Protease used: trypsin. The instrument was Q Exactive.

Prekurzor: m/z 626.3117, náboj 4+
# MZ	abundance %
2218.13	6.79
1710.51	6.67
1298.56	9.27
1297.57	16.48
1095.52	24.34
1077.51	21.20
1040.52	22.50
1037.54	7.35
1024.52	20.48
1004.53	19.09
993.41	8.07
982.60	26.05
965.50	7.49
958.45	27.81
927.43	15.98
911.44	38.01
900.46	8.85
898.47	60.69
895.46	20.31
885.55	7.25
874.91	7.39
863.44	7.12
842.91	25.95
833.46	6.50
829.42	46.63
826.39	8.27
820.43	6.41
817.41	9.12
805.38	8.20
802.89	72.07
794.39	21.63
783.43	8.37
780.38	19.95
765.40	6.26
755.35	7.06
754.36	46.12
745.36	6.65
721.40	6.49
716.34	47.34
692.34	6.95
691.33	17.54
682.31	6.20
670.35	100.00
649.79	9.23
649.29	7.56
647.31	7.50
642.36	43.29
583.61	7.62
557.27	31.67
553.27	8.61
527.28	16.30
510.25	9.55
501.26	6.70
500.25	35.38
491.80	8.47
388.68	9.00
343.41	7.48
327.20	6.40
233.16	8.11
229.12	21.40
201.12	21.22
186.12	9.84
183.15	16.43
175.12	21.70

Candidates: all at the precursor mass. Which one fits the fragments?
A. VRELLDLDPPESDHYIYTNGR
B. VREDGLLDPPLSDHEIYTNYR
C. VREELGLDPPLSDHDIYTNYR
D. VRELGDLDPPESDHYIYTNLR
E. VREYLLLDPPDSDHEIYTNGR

B, i.e. VREDGLLDPPLSDHEIYTNYR.

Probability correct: 99%
Marked peaks: 670.35 -> b6; 802.89 -> y13^2; 898.47 -> b8; 716.34 -> y5; 829.42 -> y6; 754.36 -> y12^2; 642.36 -> a6; 500.25 -> b4; 557.27 -> b5; 958.45 -> y7; 1095.52 -> y8; 175.12 -> y1; 229.12 -> int(LD); 201.12 -> int(LS); 1077.51 -> y8-H2O; 1297.57 -> y10; 510.25 -> int(PPLSD); 553.27 -> y4; 783.43 -> b7; 649.29 -> y10^2; 647.31 -> int(PPLSDH); 745.36 -> y12-H2O^2